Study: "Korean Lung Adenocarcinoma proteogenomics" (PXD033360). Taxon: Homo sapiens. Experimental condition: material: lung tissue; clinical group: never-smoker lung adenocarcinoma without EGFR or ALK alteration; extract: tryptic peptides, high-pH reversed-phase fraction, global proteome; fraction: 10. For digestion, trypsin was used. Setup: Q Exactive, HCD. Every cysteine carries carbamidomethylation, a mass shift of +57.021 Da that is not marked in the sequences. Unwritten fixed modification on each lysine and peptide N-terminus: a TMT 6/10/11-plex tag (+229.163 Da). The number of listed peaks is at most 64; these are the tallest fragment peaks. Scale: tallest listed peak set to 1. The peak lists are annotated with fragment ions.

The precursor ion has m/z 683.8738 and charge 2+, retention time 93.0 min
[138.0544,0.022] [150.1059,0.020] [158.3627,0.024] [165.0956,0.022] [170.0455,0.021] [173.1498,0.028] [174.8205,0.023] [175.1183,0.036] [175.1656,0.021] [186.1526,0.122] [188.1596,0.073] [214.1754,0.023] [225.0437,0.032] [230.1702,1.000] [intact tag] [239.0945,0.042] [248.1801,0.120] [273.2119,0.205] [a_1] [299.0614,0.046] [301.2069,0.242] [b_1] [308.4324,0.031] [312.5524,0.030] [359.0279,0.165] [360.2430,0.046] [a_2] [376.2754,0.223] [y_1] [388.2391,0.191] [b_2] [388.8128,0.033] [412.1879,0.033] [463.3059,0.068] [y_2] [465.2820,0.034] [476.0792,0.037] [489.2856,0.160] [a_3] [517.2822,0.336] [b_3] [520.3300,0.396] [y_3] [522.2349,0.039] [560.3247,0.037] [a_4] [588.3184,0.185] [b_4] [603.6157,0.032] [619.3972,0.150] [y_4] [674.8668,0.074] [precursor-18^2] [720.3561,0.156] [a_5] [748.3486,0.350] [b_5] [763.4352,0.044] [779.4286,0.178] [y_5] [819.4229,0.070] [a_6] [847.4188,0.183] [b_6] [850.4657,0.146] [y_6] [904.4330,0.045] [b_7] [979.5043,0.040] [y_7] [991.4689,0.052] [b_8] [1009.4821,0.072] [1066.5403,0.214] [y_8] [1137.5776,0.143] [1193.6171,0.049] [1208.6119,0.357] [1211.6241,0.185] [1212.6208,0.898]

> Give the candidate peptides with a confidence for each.
ASEACVGSK (prob. 99%)

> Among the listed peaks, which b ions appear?
b1, b2, b3, b4, b5, b6, b7 and b8.